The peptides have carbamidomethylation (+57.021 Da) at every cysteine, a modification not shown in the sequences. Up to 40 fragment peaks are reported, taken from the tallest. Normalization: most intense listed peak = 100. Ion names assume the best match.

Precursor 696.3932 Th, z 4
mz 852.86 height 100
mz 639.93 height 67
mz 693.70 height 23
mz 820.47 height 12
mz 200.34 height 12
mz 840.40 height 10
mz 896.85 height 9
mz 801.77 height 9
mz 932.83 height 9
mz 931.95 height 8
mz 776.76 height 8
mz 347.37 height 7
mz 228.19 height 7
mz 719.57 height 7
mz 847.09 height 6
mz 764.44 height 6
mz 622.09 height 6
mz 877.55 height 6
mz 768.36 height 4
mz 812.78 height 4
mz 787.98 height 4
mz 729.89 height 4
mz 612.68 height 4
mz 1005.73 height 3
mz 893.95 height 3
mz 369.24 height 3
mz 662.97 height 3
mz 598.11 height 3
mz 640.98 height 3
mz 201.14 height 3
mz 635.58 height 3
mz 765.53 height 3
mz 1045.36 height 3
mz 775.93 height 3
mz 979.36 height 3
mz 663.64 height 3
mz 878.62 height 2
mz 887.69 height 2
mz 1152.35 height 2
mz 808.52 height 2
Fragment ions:
mz,ion
347.37,y7^2
764.44,y8
877.55,y9
1005.73,y10
979.36,y18^2
820.47,y23^3
852.86,y24^3
228.19,b2
662.97,b12^2
719.57,b13^2
765.53,y8 isotope
878.62,y9 isotope
Top candidate: NIPGVDVMNVERLNLLKLAPGGHLGR [very likely]
Formula: C122H208N38O34S | Monoisotopic mass: 2781.5436 Da | Precursor error: +0.0 ppm | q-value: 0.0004 | Protein: Large ribosomal subunit protein uL4 (rpl-4, O02056) | Neutral mass: 2781.544 Da

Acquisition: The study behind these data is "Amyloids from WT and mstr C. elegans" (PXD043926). The sample was taken from Caenorhabditis elegans. Young adult worms homogenized in NP-40 lysis buffer, Benzonase-treated; insoluble pellet washed, amyloids recovered in water washes and salted out with 200 mM NaCl; trypsin and chymotrypsin digestion; Orbitrap Fusion Lumos LC-MS/MS. The sample: strain: N2; genotype: wild type; material: whole worms; time: young adult; extract: amyloid enrichment (water-recovered, NaCl-precipitated insoluble fraction). Proteins were subjected to digestion with trypsin. The mass spectrometer used was Orbitrap Fusion Lumos, with HCD as the fragmentation method. Fragment m/z values are accurate only to about 0.5.